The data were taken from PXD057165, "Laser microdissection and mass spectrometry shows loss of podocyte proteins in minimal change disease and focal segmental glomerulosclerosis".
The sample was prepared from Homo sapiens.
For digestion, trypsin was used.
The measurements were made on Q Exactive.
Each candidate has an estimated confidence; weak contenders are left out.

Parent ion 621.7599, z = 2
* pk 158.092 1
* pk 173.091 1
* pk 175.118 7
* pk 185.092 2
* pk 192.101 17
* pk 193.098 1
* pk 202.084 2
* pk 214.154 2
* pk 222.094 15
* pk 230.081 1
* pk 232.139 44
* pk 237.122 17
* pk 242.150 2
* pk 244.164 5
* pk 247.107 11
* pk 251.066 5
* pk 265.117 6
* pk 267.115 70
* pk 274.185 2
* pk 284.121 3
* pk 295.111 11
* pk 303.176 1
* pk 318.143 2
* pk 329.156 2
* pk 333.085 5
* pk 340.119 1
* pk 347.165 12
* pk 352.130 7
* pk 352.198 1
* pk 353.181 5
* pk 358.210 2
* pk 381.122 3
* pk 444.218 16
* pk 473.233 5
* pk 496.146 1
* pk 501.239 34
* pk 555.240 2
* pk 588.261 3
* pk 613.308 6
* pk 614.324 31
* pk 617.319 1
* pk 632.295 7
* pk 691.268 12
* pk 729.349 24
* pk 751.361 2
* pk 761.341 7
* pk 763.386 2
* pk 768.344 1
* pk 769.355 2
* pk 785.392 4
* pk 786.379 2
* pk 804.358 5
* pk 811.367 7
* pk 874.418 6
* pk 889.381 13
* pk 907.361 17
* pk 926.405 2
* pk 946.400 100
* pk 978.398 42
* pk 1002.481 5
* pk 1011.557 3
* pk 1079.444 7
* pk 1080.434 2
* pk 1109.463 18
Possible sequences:
1. YTACLCDDNPK: almost certain, 99%
PTMs: none | Elemental formula: C51H79N13O19S2 | Monoisotopic mass: 1241.5057 Da | Precursor mass error: -0.3 ppm | Backbone bonds with an ion: 9 of 10 | Source protein: Prolactin-inducible protein (PIP, P12273) | Residues: 86-96
Fragment annotation:
* pk 158.092 1 none
* pk 173.091 1 none
* pk 175.118 7 none
* pk 185.092 2 none
* pk 192.101 17 none
* pk 193.098 1 none
* pk 202.084 2 none
* pk 214.154 2 none
* pk 222.094 15 none
* pk 230.081 1 none
* pk 232.139 44 none
* pk 237.122 17 a2
* pk 242.150 2 none
* pk 244.164 5 y2
* pk 247.107 11 b2-H2O
* pk 251.066 5 none
* pk 265.117 6 b2
* pk 267.115 70 none
* pk 274.185 2 none
* pk 284.121 3 none
* pk 295.111 11 none
* pk 303.176 1 none
* pk 318.143 2 b3-H2O
* pk 329.156 2 none
* pk 333.085 5 none
* pk 340.119 1 none
* pk 347.165 12 none
* pk 352.130 7 none
* pk 352.198 1 none
* pk 353.181 5 none
* pk 358.210 2 y3
* pk 381.122 3 none
* pk 444.218 16 none
* pk 473.233 5 y4
* pk 496.146 1 none
* pk 501.239 34 none
* pk 555.240 2 none
* pk 588.261 3 y5
* pk 613.308 6 none
* pk 614.324 31 none
* pk 617.319 1 none
* pk 632.295 7 none
* pk 691.268 12 y6
* pk 729.349 24 none
* pk 751.361 2 none
* pk 761.341 7 none
* pk 763.386 2 none
* pk 768.344 1 none
* pk 769.355 2 none
* pk 785.392 4 none
* pk 786.379 2 none
* pk 804.358 5 y7
* pk 811.367 7 none
* pk 874.418 6 none
* pk 889.381 13 none
* pk 907.361 17 y8
* pk 926.405 2 none
* pk 946.400 100 none
* pk 978.398 42 y9
* pk 1002.481 5 none
* pk 1011.557 3 none
* pk 1079.444 7 y10
* pk 1080.434 2 none
* pk 1109.463 18 none